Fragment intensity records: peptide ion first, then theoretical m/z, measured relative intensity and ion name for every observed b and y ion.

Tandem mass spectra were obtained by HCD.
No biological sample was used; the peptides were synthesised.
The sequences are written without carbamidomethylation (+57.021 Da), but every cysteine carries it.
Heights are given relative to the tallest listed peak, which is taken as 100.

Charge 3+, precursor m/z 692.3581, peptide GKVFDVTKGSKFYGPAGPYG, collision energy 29
186.124 78 b2
239.103 21 y2
285.192 39 b3
336.155 77 y3
393.177 34 y4
432.261 13 b4
464.214 4 y5
510.280 2 b10^2
547.287 17 b5
561.267 12 y6
574.327 3 b11^2
618.288 16 y7
646.356 15 b6
647.861 5 b12^2
664.835 5 y13^2
729.393 12 b13^2
747.404 9 b7
757.904 20 b14^2
764.893 4 y15^2
781.352 4 y8
806.430 7 b15^2
822.407 7 y16^2
841.949 24 b16^2
870.459 100 b17^2
875.499 7 b8
895.941 17 y17^2
918.986 2 b18^2
945.475 22 y18^2
1019.552 3 b10
1056.515 2 y10
1200.568 7 y12
1328.663 2 y13
1429.711 3 y14
1457.779 4 b13

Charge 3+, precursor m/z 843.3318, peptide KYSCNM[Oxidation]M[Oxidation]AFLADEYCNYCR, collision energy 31
175.119 25 y1
292.166 6 b2
335.150 31 y2
386.647 5 y5^2
400.657 42 b6^2
468.179 11 y6^2
474.175 42 b7^2
498.213 27 y3
509.693 25 b8^2
539.228 6 b4
583.227 6 b9^2
612.256 45 y4
639.769 5 b10^2
653.271 11 b5
772.286 91 y5
800.307 16 b6
935.350 78 y6
938.362 7 y14^2
947.342 12 b7
1018.379 53 b8
1064.392 56 y7
1165.448 35 b9
1179.419 88 y8
1250.457 100 y9
1363.541 35 y10
1510.609 7 y11

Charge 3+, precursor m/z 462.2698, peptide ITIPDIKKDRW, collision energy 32
205.097 56 y1
215.139 17 b2
361.198 6 y2
366.711 5 y5^2
423.253 16 y6^2
480.767 9 y7^2
529.293 100 y8^2
540.303 34 b5
585.835 13 y9^2
604.320 22 y4
636.359 11 y10^2
732.415 26 y5
845.499 13 y6
1057.579 23 y8

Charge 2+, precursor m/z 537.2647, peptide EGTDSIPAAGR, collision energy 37
175.119 9 y1
187.071 25 b2
232.140 3 y2
236.137 4 y5^2
303.178 3 y3
374.215 5 y4
471.267 100 y5
490.178 1 b5
584.352 7 y6
671.383 12 y7
786.410 8 y8
944.480 1 y10

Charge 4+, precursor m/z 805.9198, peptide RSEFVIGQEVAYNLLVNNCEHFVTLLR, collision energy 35
175.119 50 y1
288.203 16 y2
366.706 7 b6^2
373.183 11 b3
395.216 12 b7^2
401.287 9 y3
430.220 4 y10^3
443.269 5 y7^2
502.335 36 y4
520.251 26 b4
523.767 27 b9^2
573.301 5 b10^2
587.805 6 y9^2
601.403 31 y5
619.320 100 b5
644.827 16 y10^2
701.848 35 y11^2
732.404 87 b6
748.472 28 y6
751.383 39 y12^2
789.425 29 b7
803.915 8 b14^2
807.925 28 y13^2
864.467 10 y14^2
885.531 32 y7
917.484 45 b8
921.488 8 y15^2
1003.020 5 y16^2
1014.573 19 y8
1046.526 83 b9
1145.595 13 b10
1174.604 18 y9
1216.623 25 y20^2
1216.632 25 b11
1288.647 18 y10
1379.695 4 b12
1402.690 34 y11
1493.738 5 b13
1501.758 26 y12
1614.842 10 y13

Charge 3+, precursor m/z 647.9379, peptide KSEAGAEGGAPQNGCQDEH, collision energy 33
156.077 19 y1
173.092 1 b3^2
216.134 1 b2
272.640 1 b6^2
285.119 11 y2
337.161 4 b7^2
344.621 2 y5^2
345.177 2 b3
365.672 7 b8^2
373.132 2 y6^2
394.183 5 b9^2
400.146 8 y3
429.701 2 b10^2
430.154 1 y7^2
473.235 2 b5
478.228 1 b11^2
494.183 3 y8^2
528.205 5 y4
542.257 1 b12^2
542.709 100 y9^2
544.273 8 b6
578.228 2 y10^2
599.278 1 b13^2
627.789 2 b14^2
673.315 5 b7
688.236 5 y5
699.771 1 y13^2
730.337 3 b8
745.257 19 y6
787.358 24 b9
858.395 62 b10
859.300 18 y7
955.448 1 b11
987.358 3 y8
1083.506 2 b12
1084.411 11 y9

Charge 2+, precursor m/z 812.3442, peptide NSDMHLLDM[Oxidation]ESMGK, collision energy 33
147.113 47 y1
202.082 47 b2
204.134 100 y2
317.109 49 b3
335.175 39 y3
422.207 62 y4
448.150 7 b4
537.223 11 b9^2
551.249 18 y5
585.209 59 b5
588.773 28 y10^2
654.293 25 y11^2
698.285 71 y6
698.293 71 b6
711.807 9 y12^2
755.323 16 y13^2
811.377 26 b7
813.312 23 y7
926.396 65 y8
926.404 65 b8
1039.480 36 y9
1073.439 8 b9
1176.539 21 y10
1202.482 11 b10
1289.514 7 b11

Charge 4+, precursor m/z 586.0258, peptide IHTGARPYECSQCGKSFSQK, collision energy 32
147.113 20 y1
251.150 85 b2
275.171 2 y2
352.198 8 b3
362.203 6 y3
391.214 3 y7^2
471.229 7 y8^2
509.272 5 y4
513.262 3 b9^2
535.258 2 y9^2
569.248 3 y14^3
578.774 2 y10^2
593.277 3 b10^2
596.304 23 y5
636.793 3 b11^2
644.961 2 y16^3
658.790 3 y11^2
660.633 2 b17^3
663.968 21 y17^3
689.644 4 b18^3
697.651 100 y18^3
723.311 2 y12^2
724.399 3 y6
732.330 4 b19^3
743.337 11 y19^3
781.420 15 y7
804.843 2 y13^2
809.348 4 b14^2
853.369 6 y14^2
941.451 13 y8
995.449 3 y17^2
1045.973 2 y18^2

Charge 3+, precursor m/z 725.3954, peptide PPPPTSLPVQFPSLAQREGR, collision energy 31
175.119 5 y1
181.095 1 y3^2
195.113 29 b2
232.140 14 y2
292.166 1 b3
323.175 1 y5^2
361.183 1 y3
490.266 1 b5
507.278 5 y9^2
517.284 1 y4
580.812 3 y10^2
644.841 2 y11^2
645.343 2 y5
690.382 3 b7
694.376 3 y12^2
716.380 4 y6
742.902 45 y13^2
787.435 2 b8
799.444 5 y14^2
842.960 10 y15^2
893.484 11 y16^2
942.010 54 y17^2
972.023 2 b18^2
990.537 100 y18^2
1013.549 4 y9
1014.562 4 b10
1039.063 10 y19^2
1160.617 1 y10
1161.630 2 b11
1484.797 1 y13

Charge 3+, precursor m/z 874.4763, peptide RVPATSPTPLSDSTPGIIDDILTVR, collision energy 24
175.119 5 y1
256.177 9 b2
274.187 2 y2
375.235 7 y3
405.727 1 b8^2
424.267 2 b4
454.253 4 b9^2
488.319 4 y4
510.795 5 b10^2
525.314 6 b5
554.311 6 b11^2
601.403 3 y5
606.353 100 y11^2
611.825 7 b12^2
612.346 14 b6
655.341 9 b13^2
656.877 8 y12^2
700.393 1 y13^2
705.865 14 b14^2
716.430 5 y6
754.391 1 b15^2
782.902 4 b16^2
810.447 29 b8
831.457 14 y7
839.444 10 b17^2
895.986 3 b18^2
906.491 7 y17^2
907.500 2 b9
944.541 23 y8
1005.541 1 y19^2
1020.584 8 b10
1057.625 3 y9
1067.555 2 b21^2
1107.616 3 b11
1114.647 7 y10
1124.097 1 b22^2
1183.626 1 y23^2
1211.699 67 y11
1222.643 4 b12
1309.675 3 b13
1312.747 3 y12
1399.779 2 y13
1410.722 24 b14
1514.806 1 y14
1601.838 1 y15